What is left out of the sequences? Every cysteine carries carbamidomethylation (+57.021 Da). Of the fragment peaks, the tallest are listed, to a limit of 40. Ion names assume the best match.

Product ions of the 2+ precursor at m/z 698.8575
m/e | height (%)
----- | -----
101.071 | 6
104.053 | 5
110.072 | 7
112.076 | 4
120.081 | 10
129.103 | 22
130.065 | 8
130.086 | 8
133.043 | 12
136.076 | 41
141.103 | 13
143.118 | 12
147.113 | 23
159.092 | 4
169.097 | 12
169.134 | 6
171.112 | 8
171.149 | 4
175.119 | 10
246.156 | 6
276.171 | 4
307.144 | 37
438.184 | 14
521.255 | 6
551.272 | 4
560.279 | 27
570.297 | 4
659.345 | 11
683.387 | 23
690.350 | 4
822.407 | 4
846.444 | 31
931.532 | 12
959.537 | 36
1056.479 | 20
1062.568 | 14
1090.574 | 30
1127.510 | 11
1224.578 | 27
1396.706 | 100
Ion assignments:
* 104.053 = M immonium
* 129.103 = y1-H2O
* 130.086 = y1-NH3
* 133.043 = C(cam) immonium
* 136.076 = Y immonium
* 147.113 = y1
* 307.144 = y2
* 438.184 = y3
* 551.272 = y4
* 570.297 = b5
* 683.387 = b6
* 690.350 = parent-NH3²⁺
* 846.444 = b7
* 931.532 = a8
* 959.537 = b8
* 1090.574 = b9
* 1396.706 = parent
Potential peptides:
1. RVNEAIYLMCK, 99%
Precursor mass error: +0.1 ppm; Intensity explained: 64%; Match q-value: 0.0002; From protein: 40S ribosomal protein S5, putative (Tb11.02.4170, Q385D9); Observed mass: 1395.700 Da; Order not fixed by the main ion series: R1-A5

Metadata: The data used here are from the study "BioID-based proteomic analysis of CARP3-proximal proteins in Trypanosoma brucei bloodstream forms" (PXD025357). The sample was prepared from Trypanosoma brucei. Proteolysis was carried out with trypsin. The instrument in this experiment was Q Exactive. The peak lists were processed by MaxQuant, which moves fragments of known charge to their 1+ m/z.